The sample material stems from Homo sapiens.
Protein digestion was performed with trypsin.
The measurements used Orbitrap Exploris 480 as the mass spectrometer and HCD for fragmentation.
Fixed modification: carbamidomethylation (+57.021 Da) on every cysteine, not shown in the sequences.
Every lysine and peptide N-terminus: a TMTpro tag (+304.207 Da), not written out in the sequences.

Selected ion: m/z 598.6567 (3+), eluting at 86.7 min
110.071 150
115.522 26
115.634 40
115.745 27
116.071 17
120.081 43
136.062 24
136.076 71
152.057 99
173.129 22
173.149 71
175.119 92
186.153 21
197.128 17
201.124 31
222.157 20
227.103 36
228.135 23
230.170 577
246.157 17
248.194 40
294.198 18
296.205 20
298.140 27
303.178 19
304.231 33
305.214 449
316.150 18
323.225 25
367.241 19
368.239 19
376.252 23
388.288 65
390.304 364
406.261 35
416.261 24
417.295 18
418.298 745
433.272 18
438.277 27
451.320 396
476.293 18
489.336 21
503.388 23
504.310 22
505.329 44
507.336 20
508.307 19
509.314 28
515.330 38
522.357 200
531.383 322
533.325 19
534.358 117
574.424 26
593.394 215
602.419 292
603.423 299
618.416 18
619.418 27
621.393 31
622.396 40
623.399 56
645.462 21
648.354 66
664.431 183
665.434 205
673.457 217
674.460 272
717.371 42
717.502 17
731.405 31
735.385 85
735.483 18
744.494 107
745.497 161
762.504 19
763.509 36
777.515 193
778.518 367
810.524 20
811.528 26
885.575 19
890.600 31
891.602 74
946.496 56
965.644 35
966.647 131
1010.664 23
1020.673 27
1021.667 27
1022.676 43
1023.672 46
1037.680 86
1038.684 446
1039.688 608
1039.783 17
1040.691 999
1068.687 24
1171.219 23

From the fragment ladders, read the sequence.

The precursor, m/z 598.6567 with charge state 3+, has neutral mass 1792.948 Da.

Reading the y ions from the C-terminus, with water plus a proton (19.018) as the start:
y1 175.119: +156.101 = R
y2 303.178: +128.059 = Q
y3 416.261: +113.083 = L/I
y4 515.330: +99.069 = V
y6 731.405: +216.075 = perhaps D + T, or E + S (order unknown)
y ion 946.496: +215.091 = perhaps N + T, or Q + S (order unknown)
MH+ exceeds the last y ion by 847.46, corresponding to a gap, not read here

Reading the b ions from the N-terminus, with a proton (1.007) as the start:
b1 418.298: +417.291 = L/I with the terminal +304.21
b2 533.325: +115.027 = D
b3 648.354: +115.029 = D
b4 735.385: +87.031 = S

The complement of y 946.496 lies 113.08 from b 735.385: L/I

That gives LDDSL[gap 215.091][gap 216.075]VLQR; these steps do not settle the rest. Each L may be isoleucine.

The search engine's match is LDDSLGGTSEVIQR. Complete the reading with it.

215.091 = GGT (calculated 215.091)
216.075 = SE (calculated 216.075)
Peptide mass: 1792.949 Da (calculated).

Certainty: 99%
Assignments: [(175.12, "y(1)"), (303.18, "y(2)"), (305.21, "intact tag"), (390.30, "a(1)"), (416.26, "y(3)"), (418.30, "b(1)"), (505.33, "a(2)"), (515.33, "y(4)"), (533.33, "b(2)"), (648.35, "b(3)"), (717.37, "b(4)-H2O"), (731.41, "y(6)"), (735.39, "b(4)"), (946.50, "y(9)")]